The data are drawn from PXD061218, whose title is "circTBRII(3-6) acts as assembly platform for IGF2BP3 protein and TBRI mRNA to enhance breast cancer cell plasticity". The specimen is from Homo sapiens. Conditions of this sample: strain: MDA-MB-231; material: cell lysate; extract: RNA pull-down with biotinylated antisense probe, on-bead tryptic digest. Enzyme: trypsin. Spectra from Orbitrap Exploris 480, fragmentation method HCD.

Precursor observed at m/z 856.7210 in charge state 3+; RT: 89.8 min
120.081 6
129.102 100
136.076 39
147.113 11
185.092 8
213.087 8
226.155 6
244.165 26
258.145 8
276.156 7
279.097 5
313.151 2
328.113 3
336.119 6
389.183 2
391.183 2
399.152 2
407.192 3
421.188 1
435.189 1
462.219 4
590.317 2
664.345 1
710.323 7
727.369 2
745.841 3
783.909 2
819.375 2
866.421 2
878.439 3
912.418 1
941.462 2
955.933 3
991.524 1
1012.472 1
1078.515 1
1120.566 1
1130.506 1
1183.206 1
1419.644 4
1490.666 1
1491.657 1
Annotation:
129.102	y1-H2O
136.076	imm. Y
147.113	y1
710.323	y13²⁺
120.081	imm. F
1419.644	y13
745.841	y14²⁺
328.113	b3-H2O
955.933	y17²⁺
399.152	b4-H2O
819.375	y15²⁺
941.462	y9
866.421	y8-H2O
421.188	int SWF
1078.515	y10
912.418	y16²⁺
1012.472	y18²⁺
664.345	y6
Candidate: ESEAQISWFAPEDHGYGTEVSTK [90%]
Formula: C113H162N28O41 | Precursor error: -1.6 ppm | Backbone bonds with an ion: 10 of 22 | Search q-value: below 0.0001 | Neutral mass: 2567.141 Da